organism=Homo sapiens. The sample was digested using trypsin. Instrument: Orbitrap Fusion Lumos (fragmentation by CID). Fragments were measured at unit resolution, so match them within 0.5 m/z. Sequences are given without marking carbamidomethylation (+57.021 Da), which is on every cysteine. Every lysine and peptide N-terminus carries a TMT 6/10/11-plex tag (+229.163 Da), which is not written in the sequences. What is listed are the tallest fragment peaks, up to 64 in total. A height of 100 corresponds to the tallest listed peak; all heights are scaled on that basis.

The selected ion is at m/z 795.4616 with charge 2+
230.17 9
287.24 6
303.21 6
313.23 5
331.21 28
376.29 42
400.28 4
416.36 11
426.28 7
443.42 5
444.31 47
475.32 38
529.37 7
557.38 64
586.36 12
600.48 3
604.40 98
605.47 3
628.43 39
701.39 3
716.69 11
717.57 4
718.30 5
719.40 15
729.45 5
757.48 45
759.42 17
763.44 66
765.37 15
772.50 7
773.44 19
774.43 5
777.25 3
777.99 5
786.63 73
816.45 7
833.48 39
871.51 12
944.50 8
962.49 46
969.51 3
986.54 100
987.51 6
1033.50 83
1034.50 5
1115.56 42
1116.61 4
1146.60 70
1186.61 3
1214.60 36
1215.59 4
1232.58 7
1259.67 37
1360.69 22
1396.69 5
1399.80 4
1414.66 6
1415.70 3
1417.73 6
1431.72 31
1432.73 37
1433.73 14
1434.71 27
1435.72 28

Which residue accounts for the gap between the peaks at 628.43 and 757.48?
Gap of 129.05 observed, consistent with residue mass 129.04 for glutamate (E).

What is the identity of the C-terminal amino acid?
Lysine (K)

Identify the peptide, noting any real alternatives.
TILAENDEVK
Probability correct: 99%
Lower-ranked matches: none in contention

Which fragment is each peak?
303.21 [a1] | 331.21 [b1] | 376.29 [y1] | 416.36 [a2] | 426.28 [b2-H2O] | 444.31 [b2] | 475.32 [y2] | 529.37 [a3] | 557.38 [b3] | 586.36 [y3-H2O] | 600.48 [a4] | 604.40 [y3] | 605.47 [y3 isotope] | 628.43 [b4] | 701.39 [y4-H2O] | 719.40 [y4] | 729.45 [a5] | 757.48 [b5] | 786.63 [parent-H2O++] | 816.45 [y5-NH3] | 833.48 [y5] | 871.51 [b6] | 944.50 [y6-H2O] | 962.49 [y6] | 969.51 [b7-NH3] | 986.54 [b7] | 987.51 [b7 isotope] | 1033.50 [y7] | 1034.50 [y7 isotope] | 1115.56 [b8] | 1116.61 [b8 isotope] | 1146.60 [y8] | 1186.61 [a9] | 1214.60 [b9] | 1215.59 [b9 isotope] | 1259.67 [y9]

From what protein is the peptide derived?
Protein Jade-1 (JADE1, Q6IE81), residues 351 to 360.

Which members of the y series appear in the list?
y1, y2, y3, y4, y5, y6, y7, y8 and y9.

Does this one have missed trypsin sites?
Zero.